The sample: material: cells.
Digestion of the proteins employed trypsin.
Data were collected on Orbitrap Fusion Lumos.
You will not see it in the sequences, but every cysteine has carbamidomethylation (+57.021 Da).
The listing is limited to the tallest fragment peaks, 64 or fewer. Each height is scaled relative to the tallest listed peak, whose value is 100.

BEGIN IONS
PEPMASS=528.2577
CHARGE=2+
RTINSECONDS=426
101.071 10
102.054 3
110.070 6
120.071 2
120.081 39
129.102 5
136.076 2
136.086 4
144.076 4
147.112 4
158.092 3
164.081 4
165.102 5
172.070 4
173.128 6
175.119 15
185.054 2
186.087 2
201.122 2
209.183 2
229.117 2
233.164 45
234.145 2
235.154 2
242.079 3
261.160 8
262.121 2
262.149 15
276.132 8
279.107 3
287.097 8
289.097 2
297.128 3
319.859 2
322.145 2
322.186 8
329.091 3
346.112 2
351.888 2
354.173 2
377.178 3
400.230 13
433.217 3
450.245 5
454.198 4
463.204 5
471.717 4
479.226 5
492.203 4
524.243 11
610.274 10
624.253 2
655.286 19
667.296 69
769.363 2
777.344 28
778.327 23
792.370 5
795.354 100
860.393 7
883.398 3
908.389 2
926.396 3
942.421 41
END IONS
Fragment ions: [(175.119, "y(1) +R"), (322.186, "y(2) +F"), (450.245, "y(3) +Q"), (610.274, "y(4) +C"), (667.296, "y(5) +G"), (795.354, "y(6) +Q"), (942.421, "y(7) +F"), (471.717, "y(7)^2+"), (261.160, "b(2) +IF"), (158.092, "y(1)-NH3"), (433.217, "y(3)-NH3"), (297.128, "y(4)-NH3^2+"), (778.327, "y(6)-NH3"), (463.204, "y(7)-NH3^2+"), (233.164, "a(2)"), (186.087, "int QG"), (276.132, "int FQ"), (289.097, "int CQ"), (101.071, "imm Q"), (120.081, "imm F")]
Likeliest peptide: IFQGCQFR
Match probability: 0.99
Modifications: only the fixed ones; Elemental formula: C47H70N14O12S; Calculated mass: 1054.5018 Da; Precursor mass error: -0.9 ppm; Share of listed intensity explained: 65%; Backbone bonds with an ion: 7 of 7; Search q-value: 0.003; Observed mass: 1054.501 Da; Residues whose order the peaks leave open: none